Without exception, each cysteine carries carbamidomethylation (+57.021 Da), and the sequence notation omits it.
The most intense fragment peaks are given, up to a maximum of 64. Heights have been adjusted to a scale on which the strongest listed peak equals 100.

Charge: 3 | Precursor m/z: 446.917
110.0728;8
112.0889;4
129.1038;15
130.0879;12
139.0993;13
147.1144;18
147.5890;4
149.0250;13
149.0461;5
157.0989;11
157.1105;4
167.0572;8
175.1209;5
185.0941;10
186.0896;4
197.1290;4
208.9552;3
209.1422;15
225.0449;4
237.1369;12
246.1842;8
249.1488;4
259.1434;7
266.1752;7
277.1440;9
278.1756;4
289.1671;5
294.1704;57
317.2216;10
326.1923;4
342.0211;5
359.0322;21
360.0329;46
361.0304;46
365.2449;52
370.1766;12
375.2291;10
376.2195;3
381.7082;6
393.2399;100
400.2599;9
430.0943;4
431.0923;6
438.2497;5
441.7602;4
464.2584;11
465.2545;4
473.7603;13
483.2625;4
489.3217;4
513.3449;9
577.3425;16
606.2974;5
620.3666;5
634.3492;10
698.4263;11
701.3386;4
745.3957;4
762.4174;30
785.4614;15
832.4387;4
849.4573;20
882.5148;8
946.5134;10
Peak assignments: y1 +K = 147.1144 | y2 +V = 246.1842 | y3 +A = 317.2216 | y4 +M[+15.9949] = 464.2584 | y5 +I = 577.3425 | y8 +SGQ = 849.4573 | y9 +P = 946.5134 | y9^2+ = 473.7603 | b2 +RH = 294.1704 | b2^2+ = 147.5890 | b3 +V = 393.2399 | b5^2+ +PS = 289.1671 | b6 +G = 634.3492 | b7^2+ +Q = 381.7082 | b8^2+ +I = 438.2497 | y1-H2O = 129.1038 | y1-NH3 = 130.0879 | y4-CH4SO = 400.2599 | y5-CH4SO = 513.3449 | y7-CH4SO = 698.4263 | y7-NH3 = 745.3957 | y8-CH4SO = 785.4614 | y8-NH3 = 832.4387 | y9-CH4SO = 882.5148 | y9-CH4SO^2+ = 441.7602 | b2-NH3 = 277.1440 | b3-H2O = 375.2291 | b4-NH3^2+ = 237.1369 | a2 = 266.1752 | a3 = 365.2449 | internal PS-CO = 157.0989 | internal PS = 185.0941 | internal GQ = 186.0896 | internal VP = 197.1290 | internal PSGQ = 370.1766 | internal PSGQI = 483.2625 | immonium H = 110.0728 | immonium R-NH3 = 112.0889
Shortlist:
* RHVPSGQIM[+15.9949]AVK: 99%
Modified residues: oxidation on M9
Calculated mass: 1337.7238 Da
Bonds covered: 10 of 11
Protein match: Dual specificity mitogen-activated protein kinase kinase 6 (MAP2K6, P52564)
Precursor neutral mass: 1337.729 Da
Order not shown by the fragments: R1-H2

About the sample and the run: The sample was obtained from Homo sapiens. Peptides were fragmented with HCD.